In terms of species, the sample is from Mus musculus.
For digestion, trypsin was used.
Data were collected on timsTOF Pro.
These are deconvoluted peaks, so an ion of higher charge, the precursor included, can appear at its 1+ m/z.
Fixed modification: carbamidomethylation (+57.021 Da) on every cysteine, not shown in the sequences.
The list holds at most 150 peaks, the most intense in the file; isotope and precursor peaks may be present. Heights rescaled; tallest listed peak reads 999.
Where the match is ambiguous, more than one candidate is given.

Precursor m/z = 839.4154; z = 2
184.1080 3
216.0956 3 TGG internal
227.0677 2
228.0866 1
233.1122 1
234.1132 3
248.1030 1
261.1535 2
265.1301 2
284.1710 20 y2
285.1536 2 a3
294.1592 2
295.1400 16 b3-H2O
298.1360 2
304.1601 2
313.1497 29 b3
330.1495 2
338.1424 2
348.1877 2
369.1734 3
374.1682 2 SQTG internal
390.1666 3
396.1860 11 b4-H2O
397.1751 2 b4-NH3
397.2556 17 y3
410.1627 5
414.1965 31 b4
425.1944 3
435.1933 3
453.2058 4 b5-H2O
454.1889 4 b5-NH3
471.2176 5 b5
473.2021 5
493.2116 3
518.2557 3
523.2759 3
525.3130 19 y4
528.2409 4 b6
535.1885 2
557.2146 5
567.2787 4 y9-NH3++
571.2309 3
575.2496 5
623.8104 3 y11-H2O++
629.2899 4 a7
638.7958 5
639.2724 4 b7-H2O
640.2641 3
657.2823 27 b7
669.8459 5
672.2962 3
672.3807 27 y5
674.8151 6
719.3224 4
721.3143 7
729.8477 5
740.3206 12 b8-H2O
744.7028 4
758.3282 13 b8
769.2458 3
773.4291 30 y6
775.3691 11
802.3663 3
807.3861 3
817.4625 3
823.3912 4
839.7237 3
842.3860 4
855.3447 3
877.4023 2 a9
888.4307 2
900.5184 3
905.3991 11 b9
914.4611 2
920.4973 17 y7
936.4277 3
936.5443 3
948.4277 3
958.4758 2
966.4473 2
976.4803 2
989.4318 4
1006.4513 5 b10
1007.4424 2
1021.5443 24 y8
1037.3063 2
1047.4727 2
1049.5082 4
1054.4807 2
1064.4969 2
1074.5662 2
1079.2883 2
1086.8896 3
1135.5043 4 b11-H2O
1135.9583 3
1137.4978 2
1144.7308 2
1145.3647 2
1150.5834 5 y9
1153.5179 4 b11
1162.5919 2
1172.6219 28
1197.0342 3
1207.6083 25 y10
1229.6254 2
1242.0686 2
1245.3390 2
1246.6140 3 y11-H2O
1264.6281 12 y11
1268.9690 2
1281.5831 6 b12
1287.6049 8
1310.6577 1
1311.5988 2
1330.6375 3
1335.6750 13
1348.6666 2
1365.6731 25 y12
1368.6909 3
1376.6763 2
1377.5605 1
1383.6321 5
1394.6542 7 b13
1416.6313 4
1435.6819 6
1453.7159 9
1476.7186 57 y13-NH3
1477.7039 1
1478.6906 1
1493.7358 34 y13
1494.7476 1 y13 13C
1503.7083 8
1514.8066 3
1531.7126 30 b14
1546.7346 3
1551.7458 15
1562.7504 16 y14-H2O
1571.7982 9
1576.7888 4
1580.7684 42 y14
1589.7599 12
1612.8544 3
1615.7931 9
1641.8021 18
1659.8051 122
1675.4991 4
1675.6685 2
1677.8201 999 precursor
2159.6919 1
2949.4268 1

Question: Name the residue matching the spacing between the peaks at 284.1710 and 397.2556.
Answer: Gap: 113.0846 | Match: leucine or isoleucine (L/I) | Residue mass: 113.0841

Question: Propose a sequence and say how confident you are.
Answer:
  PSQTGGETFTFQIHK	almost certain, 99%